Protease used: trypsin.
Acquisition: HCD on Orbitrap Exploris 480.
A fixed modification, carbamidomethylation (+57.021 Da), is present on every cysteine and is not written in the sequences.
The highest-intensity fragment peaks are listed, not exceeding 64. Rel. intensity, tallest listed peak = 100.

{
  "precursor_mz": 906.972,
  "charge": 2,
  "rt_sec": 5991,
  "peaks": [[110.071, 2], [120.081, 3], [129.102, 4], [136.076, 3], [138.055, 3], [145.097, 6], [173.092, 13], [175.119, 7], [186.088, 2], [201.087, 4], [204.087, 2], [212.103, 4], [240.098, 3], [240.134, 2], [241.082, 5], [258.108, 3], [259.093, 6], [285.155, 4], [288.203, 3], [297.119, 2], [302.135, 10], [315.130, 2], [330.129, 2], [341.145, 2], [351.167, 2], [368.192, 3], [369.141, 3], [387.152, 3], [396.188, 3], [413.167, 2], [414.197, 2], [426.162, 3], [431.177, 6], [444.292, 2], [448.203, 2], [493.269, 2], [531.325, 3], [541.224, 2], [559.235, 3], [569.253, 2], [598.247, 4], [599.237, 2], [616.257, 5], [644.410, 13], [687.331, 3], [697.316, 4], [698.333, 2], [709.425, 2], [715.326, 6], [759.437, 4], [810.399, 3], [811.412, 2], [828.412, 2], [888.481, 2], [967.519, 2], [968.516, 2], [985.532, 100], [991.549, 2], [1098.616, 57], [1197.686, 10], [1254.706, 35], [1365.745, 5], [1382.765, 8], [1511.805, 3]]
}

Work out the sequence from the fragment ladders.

With a charge of 2+, the precursor at m/z 906.972 amounts to 1811.929 Da as a neutral molecule.

y-ion ladder, read starting at the C-terminus, from H2O plus a proton (19.018):
y1 175.119: +156.101 = R
y2 288.203: +113.084 = L/I
y 444.292: +156.089 = a mass that would fit R, or G + V
y 531.325: +87.033 = S
y 644.410: +113.085 = L/I
y 759.437: +115.027 = D
y 888.481: +129.044 = E
y 985.532: +97.051 = P
y 1098.616: +113.084 = L/I
y 1197.686: +99.070 = V
y 1254.706: +57.020 = G
y 1382.765: +128.059 = Q
y 1511.805: +129.040 = E
Subtract the last y ion from the whole peptide (MH+): 301.13 = a stretch that the mass alone does not identify

Series: b; read from: N-terminus; start: a proton (1.007):
b2 173.092: +172.085 = a mass that would fit A + T
b3 302.135: +129.043 = E
b4 431.177: +129.042 = E
b5 559.235: +128.058 = Q
b6 616.257: +57.022 = G
b7 715.326: +99.069 = V
b8 828.412: +113.086 = L/I

The steps fix [172.085]EEQGVLPEDLS[156.089]LR, where a mass stands for residues that they leave open. Read L as L or I.

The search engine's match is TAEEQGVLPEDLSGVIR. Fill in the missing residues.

TA weighs 172.085, for the gap of 172.085.
GV weighs 156.090, for the gap of 156.089.
Whole peptide: calculated 1811.927 Da, measured 1811.929.

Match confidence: 99%
Assignments: 145.097 = a(2), 173.092 = b(2), 175.119 = y(1), 186.088 = QG internal, 201.087 = AE internal, 240.098 = EQ-H2O internal, 241.082 = EE-H2O internal, 258.108 = EQ internal, 259.093 = EE internal, 285.155 = QGV internal, 288.203 = y(2), 297.119 = EQG-H2O internal, 302.135 = b(3), 315.130 = EQG internal, 330.129 = AEE internal, 369.141 = EEQ-H2O internal, 387.152 = EEQ internal, 413.167 = b(4)-H2O, 414.197 = EQGV internal, 431.177 = b(4), 444.292 = y(4), 493.269 = y(9) 2+, 531.325 = y(5), 541.224 = b(5)-H2O, 559.235 = b(5), 598.247 = b(6)-H2O, 616.257 = b(6), 644.410 = y(6), 687.331 = a(7), 697.316 = b(7)-H2O, 715.326 = b(7), 759.437 = y(7), 810.399 = b(8)-H2O, 828.412 = b(8), 888.481 = y(8), 967.519 = y(9)-H2O, 968.516 = y(9)-H2O 13C, 985.532 = y(9), 1098.616 = y(10), 1197.686 = y(11), 1254.706 = y(12), 1365.745 = y(13)-NH3, 1382.765 = y(13), 1511.805 = y(14)